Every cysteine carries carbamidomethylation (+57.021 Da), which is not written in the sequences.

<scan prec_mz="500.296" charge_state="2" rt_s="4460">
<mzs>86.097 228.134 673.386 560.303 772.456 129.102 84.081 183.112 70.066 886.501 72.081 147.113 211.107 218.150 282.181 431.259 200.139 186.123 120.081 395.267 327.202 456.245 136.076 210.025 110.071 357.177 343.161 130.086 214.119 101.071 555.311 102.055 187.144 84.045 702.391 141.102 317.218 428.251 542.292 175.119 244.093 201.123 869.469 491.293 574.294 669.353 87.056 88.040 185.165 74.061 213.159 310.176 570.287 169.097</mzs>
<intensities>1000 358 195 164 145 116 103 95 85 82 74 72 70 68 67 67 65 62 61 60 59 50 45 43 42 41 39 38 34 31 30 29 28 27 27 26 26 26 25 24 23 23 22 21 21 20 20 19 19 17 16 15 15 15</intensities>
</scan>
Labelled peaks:
72.081,imm V
84.045,imm E-H2O
84.081,imm K-NH3
86.097,imm L/I
87.056,imm N
102.055,imm E
129.102,y(1)-H2O+
130.086,y(1)-NH3+
147.113,y(1)+
185.165,internal VI-CO
186.123,internal NV-CO
200.139,a(2)+
201.123,y(2)-NH3+
211.107,b(2)-NH3+
213.159,internal VI
214.119,internal NV
218.150,y(2)+
228.134,b(2)+
244.093,internal EN
310.176,b(3)-NH3+
317.218,y(3)+
327.202,b(3)+
343.161,internal ENV
357.177,internal IEN
431.259,y(4)+
456.245,internal NVIE
491.293,precursor-H2O++
542.292,y(5)-H2O+
560.303,y(5)+
673.386,y(6)+
772.456,y(7)+
869.469,y(8)-NH3+
886.501,y(8)+
Peptide call: INVIENVAK (prob. 99%)
Modifications: none
Molecular formula: C44H78N12O14
Calculated monoisotopic mass: 998.5760 Da
Bond coverage: 8 of 8
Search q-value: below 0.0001
Protein: SAXO downstream of blistered (Sdb, A1Z9M5)

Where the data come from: Derived from Drosophila melanogaster. Co-immunoprecipitation mass spectrometry was used to find endogenous interactors of the Drosophila adiponectin receptor (AdipoR). Myc-tagged AdipoR was pulled down with anti-Myc beads from larvae that express it ubiquitously. Wild-type larvae and larvae expressing an unrelated Myc-tagged seven-pass membrane protein (Smo-myc) served as negative controls, and co-expression with human adiponectin served as a positive control, each in triplicate. Experimental condition: material: whole larvae lysate; extract: anti-Myc immunoprecipitation. The digest was prepared with trypsin. Spectra were acquired on Q Exactive.